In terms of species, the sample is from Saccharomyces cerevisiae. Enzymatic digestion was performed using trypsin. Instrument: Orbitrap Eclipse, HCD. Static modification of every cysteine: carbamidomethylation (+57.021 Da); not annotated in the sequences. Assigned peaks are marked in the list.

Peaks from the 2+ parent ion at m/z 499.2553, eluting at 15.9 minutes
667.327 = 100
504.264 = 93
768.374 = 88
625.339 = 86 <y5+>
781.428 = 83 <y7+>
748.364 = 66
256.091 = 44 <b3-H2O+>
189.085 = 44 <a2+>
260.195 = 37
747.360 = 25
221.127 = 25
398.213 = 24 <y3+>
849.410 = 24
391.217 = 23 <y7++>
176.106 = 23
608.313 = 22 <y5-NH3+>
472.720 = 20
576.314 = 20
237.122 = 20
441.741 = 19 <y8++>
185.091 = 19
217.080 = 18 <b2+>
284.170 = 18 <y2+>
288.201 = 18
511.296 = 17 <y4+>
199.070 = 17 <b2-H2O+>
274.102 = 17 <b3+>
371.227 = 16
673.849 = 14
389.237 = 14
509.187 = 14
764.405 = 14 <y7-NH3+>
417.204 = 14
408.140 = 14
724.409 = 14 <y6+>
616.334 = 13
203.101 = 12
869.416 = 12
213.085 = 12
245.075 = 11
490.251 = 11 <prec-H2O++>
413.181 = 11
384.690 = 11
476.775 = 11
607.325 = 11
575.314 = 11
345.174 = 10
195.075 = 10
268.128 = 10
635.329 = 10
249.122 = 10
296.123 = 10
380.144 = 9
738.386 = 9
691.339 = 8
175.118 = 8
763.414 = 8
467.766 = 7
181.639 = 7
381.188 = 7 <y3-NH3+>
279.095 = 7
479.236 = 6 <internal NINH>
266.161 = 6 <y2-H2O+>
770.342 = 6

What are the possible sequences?
DTGVNINHK
Chance of being right: 99%

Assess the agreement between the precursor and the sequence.
Theory gives m/z 499.2567; the error is then -2.8 ppm.

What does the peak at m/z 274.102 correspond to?
Peak m/z 274.102 -> b3+: the first 3 residues (DTG), charge 1+.

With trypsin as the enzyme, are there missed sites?
No site was missed.